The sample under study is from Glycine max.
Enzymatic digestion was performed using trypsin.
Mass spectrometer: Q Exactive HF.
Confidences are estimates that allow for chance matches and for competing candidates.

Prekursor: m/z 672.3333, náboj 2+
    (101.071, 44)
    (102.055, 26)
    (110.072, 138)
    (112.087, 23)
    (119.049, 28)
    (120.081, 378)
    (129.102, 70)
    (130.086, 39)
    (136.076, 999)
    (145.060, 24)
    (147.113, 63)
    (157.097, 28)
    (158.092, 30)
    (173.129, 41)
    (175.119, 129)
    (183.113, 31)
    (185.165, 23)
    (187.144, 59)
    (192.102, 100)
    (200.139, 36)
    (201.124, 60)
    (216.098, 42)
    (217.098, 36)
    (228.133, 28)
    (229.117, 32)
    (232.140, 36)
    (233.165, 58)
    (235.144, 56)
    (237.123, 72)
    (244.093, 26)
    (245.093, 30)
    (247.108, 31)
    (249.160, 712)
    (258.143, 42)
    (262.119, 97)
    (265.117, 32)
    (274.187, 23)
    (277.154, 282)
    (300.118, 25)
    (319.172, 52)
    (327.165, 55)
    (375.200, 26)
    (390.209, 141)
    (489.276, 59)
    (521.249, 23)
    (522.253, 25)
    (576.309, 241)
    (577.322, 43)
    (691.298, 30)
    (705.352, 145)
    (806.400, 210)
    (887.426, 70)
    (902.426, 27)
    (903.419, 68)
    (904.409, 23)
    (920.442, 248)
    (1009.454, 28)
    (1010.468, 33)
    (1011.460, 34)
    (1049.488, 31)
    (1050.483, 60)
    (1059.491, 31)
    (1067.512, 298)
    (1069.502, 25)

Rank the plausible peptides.
YLFNTESVASGR [99%]

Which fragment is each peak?
mz,ion
136.076,Y immonium
249.160,a2+
120.081,F immonium
1067.512,y10+
277.154,b2+
920.442,y9+
576.309,y6+
806.400,y8+
705.352,y7+
390.209,y4+
175.119,y1+
262.119,int FN
903.419,y9-NH3+
1050.483,y10-NH3+
489.276,y5+
319.172,y3+
258.143,int SVA
216.098,int NT
232.140,y2+
158.092,y1-NH3+
902.426,y9-H2O+
375.200,int LFN
102.055,E immonium
145.060,int SG
112.087,R-NH3 immonium

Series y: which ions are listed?
y1, y2, y3, y4, y5, y6, y7, y8, y9 and y10.

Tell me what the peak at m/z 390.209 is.
The peak at m/z 390.209 belongs to y4+, i.e. the last 4 residues (ASGR), charge 1+.